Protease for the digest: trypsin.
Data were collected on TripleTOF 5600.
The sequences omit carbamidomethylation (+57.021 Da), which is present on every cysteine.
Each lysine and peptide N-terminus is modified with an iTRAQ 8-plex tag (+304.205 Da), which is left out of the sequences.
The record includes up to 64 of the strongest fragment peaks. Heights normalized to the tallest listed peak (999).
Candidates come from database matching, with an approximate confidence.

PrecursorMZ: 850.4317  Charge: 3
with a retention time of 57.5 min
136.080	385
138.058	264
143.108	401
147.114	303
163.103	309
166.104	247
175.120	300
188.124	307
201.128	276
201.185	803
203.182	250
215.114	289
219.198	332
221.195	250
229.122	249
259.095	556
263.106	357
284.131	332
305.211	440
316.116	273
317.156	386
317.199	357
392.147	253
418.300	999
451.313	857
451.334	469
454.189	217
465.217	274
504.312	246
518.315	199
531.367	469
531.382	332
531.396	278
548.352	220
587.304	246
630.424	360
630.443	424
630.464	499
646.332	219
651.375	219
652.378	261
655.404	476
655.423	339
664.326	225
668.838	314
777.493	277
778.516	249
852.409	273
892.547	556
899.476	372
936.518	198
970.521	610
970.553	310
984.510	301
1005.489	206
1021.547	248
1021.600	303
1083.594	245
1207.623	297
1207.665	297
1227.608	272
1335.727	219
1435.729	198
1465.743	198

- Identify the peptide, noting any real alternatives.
  ILVFDEADQMLAEDGFK, probability 0.99

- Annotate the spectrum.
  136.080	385 [?]
138.058	264 [?]
143.108	401 [?]
147.114	303 [?]
163.103	309 [?]
166.104	247 [?]
175.120	300 [?]
188.124	307 [?]
201.128	276 [?]
201.185	803 [?]
203.182	250 [?]
215.114	289 [?]
219.198	332 [?]
221.195	250 [?]
229.122	249 [?]
259.095	556 [?]
263.106	357 [?]
284.131	332 [?]
305.211	440 [cleaved tag]
316.116	273 [int. DEA]
317.156	386 [?]
317.199	357 [?]
392.147	253 [int. FDE]
418.300	999 [b1]
451.313	857 [y1]
451.334	469 [?]
454.189	217 [?]
465.217	274 [?]
504.312	246 [?]
518.315	199 [?]
531.367	469 [?]
531.382	332 [b2]
531.396	278 [?]
548.352	220 [?]
587.304	246 [?]
630.424	360 [?]
630.443	424 [b3]
630.464	499 [?]
646.332	219 [?]
651.375	219 [?]
652.378	261 [?]
655.404	476 [y3]
655.423	339 [?]
664.326	225 [?]
668.838	314 [?]
777.493	277 [b4]
778.516	249 [?]
852.409	273 [?]
892.547	556 [b5]
899.476	372 [y5]
936.518	198 [?]
970.521	610 [y6]
970.553	310 [?]
984.510	301 [?]
1005.489	206 [?]
1021.547	248 [?]
1021.600	303 [b6]
1083.594	245 [y7]
1207.623	297 [?]
1207.665	297 [b8]
1227.608	272 [?]
1335.727	219 [b9]
1435.729	198 [?]
1465.743	198 [?]

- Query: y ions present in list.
  y1, y3, y5, y6 and y7.